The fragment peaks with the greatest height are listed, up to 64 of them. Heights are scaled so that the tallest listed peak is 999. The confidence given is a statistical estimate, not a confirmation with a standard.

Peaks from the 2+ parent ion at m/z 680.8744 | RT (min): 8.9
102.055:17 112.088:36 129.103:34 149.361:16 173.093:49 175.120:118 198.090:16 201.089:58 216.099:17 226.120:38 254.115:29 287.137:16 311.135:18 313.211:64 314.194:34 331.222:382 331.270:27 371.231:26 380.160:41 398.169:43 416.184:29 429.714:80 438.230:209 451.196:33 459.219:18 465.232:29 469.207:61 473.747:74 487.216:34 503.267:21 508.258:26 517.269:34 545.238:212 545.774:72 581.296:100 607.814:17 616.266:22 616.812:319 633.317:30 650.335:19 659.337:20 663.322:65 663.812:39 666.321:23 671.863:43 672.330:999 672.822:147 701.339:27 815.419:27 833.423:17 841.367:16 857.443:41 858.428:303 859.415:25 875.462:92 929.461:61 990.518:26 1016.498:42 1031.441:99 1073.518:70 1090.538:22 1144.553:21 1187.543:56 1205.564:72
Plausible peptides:
1) LLDETESALTLR - 60%
2) none of these - 40%
Precursor neutral mass: 1359.734 Da
Peaks accounted for: 102.055 immonium E, 112.088 immonium R-NH3, 175.120 y1, 671.863 precursor-H2O^2+, 701.339 b6, 859.415 b8, 1073.518 b10
Likely also present: EAAGSAPQFGDRR/2 at m/z 681.34, with 201.089 b2, 331.222 y2, 487.216 b6, 503.267 y4, 650.335 y5, 1031.441 b11, 1090.538 y10, 1187.543 b12

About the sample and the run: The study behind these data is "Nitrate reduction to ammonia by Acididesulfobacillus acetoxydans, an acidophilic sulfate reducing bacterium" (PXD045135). This sample is of Acididesulfobacillus acetoxydans origin. Experimental condition: strain: DSM 29876; material: cells; medium: anoxic basal medium with glycerol and yeast extract; time: mid-exponential phase; treatment: sulfate as electron acceptor (20 mM sulfate). Proteins were subjected to digestion with trypsin. The measurements used Orbitrap Exploris 480 as the mass spectrometer and HCD for fragmentation.